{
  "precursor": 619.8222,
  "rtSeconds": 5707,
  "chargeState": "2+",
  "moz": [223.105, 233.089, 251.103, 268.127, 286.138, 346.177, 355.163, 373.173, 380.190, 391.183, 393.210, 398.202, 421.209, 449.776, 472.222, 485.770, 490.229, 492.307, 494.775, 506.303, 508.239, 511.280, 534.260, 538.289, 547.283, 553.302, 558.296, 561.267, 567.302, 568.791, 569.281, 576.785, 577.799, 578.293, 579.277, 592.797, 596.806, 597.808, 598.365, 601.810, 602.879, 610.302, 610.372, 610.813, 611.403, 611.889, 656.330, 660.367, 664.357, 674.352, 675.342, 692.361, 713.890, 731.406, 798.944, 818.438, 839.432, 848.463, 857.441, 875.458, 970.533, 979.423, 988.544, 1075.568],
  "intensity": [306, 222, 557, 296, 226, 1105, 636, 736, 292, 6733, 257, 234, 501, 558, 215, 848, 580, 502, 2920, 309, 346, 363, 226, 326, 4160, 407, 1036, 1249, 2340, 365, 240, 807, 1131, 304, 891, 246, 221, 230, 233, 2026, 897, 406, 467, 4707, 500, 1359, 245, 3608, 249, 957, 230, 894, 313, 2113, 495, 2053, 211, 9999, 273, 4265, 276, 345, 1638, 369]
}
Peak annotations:
  391.183 y4
  547.283 y5 +R
  660.367 y6 +L
  731.406 y7 +A
  818.438 y8 +S
  875.458 y9 +G
  988.544 y10 +L
  494.775 y10++
  1075.568 y11 +S
  538.289 y11++
  251.103 b2 +YS
  421.209 b4 +LG
  508.239 b5 +S
  579.277 b6 +A
  692.361 b7 +L
  848.463 b8 +R
  567.302 b11++ +PST
  373.173 y4-H2O
  857.441 y9-H2O
  970.533 y10-H2O
  485.770 y10-H2O++
  346.177 b3-H2O
  490.229 b5-H2O
  561.267 b6-H2O
  674.352 b7-H2O
  558.296 b11-H2O++
  223.105 a2
  610.813 parent-H2O++
  268.127 int. PST-H2O
  286.138 int. PST
What it could be:
- YSLGSALRPSTS (0.99)
Modified residues: none; Elemental formula: C53H87N15O19; Matched intensity: 78%; Backbone bonds with an ion: 9 of 11; Taxon: Homo sapiens; Observed mass: 1237.630 Da; Stretches of unproven order: P9-T11

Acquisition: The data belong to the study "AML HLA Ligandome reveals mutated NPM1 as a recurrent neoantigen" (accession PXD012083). Organism(s): Homo sapiens. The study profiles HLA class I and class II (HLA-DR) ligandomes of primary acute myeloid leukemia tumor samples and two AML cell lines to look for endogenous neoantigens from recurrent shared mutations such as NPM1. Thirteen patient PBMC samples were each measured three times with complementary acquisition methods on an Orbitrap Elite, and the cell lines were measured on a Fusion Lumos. The sample: material: peripheral blood mononuclear cells; clinical group: acute myeloid leukemia; extract: HLA-bound peptides (immunoprecipitation). These peptides were analyzed without prior protease digestion. These are CID spectra.